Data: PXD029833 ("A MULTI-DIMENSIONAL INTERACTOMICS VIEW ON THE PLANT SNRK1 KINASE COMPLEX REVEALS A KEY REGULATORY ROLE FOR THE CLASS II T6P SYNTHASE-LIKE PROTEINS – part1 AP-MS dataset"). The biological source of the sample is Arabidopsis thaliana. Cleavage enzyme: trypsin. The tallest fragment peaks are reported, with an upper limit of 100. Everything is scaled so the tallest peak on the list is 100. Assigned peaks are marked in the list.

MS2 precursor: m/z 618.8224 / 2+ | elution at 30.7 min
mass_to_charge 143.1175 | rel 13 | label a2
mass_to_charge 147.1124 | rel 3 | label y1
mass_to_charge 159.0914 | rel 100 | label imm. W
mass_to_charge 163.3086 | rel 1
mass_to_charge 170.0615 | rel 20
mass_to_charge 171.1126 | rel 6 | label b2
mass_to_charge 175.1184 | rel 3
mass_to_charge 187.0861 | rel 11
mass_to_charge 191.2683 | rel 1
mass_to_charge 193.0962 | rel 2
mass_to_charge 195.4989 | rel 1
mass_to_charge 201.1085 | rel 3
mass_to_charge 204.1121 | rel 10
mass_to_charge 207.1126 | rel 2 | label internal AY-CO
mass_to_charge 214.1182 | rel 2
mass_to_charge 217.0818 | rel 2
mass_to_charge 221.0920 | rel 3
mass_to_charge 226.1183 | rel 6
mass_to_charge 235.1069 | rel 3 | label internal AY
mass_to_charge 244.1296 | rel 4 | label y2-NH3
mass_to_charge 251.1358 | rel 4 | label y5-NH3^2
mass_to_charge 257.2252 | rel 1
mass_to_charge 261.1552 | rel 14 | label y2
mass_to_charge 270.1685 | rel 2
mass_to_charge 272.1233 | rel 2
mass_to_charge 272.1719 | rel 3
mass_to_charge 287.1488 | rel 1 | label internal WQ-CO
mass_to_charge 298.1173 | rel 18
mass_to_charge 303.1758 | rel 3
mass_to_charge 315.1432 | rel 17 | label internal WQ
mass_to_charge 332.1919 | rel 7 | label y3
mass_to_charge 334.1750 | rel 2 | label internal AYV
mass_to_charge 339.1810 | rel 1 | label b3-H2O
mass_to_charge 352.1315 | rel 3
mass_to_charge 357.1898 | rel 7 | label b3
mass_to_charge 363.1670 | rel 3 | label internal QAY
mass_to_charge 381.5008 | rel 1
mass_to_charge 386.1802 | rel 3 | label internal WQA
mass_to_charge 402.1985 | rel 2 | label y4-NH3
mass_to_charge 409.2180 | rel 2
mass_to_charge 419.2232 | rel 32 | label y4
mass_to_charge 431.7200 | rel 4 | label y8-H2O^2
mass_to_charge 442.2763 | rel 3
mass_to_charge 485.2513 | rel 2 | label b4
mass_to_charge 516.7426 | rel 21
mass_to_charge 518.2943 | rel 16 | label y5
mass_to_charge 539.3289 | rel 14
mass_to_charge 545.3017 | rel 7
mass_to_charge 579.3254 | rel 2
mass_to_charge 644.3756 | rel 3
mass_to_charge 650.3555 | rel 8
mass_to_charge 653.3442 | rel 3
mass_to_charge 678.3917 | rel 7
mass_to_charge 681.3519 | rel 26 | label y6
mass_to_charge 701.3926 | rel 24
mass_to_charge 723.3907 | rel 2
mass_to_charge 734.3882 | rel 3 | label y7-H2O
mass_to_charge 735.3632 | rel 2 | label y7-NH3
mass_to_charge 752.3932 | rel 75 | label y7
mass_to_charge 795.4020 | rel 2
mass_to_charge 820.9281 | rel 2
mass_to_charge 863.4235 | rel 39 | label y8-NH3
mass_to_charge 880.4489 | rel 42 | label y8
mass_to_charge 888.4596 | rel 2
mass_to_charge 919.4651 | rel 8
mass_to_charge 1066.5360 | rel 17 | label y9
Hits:
1. GLWQAYVSANK (0.99)
Modifications: none
Matched intensity: 68%
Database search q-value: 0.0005
Stretches of unproven order: G1-L2